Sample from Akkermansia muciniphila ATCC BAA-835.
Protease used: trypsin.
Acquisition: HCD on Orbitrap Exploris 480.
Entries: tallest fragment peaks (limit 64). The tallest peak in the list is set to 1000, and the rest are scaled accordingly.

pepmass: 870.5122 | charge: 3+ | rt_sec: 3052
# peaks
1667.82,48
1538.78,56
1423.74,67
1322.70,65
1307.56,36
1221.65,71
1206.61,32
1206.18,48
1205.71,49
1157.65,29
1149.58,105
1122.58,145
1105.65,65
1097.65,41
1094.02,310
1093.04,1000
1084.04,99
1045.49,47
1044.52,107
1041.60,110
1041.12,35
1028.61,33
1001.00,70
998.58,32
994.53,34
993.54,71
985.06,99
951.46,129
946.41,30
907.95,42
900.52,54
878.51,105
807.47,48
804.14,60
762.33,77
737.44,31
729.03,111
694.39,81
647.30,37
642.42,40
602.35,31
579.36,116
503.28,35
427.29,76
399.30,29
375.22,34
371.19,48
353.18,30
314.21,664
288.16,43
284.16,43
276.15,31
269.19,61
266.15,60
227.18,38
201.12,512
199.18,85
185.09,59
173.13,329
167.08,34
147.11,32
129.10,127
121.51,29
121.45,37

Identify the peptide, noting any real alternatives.
TVSLKIAEGVVIELEKNAIVQVEK - confident

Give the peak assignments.
y1-H2O = 129.10 | y1 = 147.11 | a2 = 173.13 | b2 = 201.12 | y2 = 276.15 | b3 = 288.16 | internal-IAEG = 371.19 | y3 = 375.22 | y4 = 503.28 | y5 = 602.35 | b6 = 642.42 | y8 = 900.52 | b10 = 998.58 | y9 = 1028.61 | b11 = 1097.65 | y10 = 1157.65
Probably co-isolated: SIIIPSVSFEDTTVEDAIDYLRK/3 at m/z 871.13, with b3 = 314.21 | b4 = 427.29 | y4 = 579.36 | y5 = 694.39 | y6 = 807.47 | y7 = 878.51 | y8 = 993.54 | y9 = 1122.58 | y10 = 1221.65 | y12 = 1423.74 | y14 = 1667.82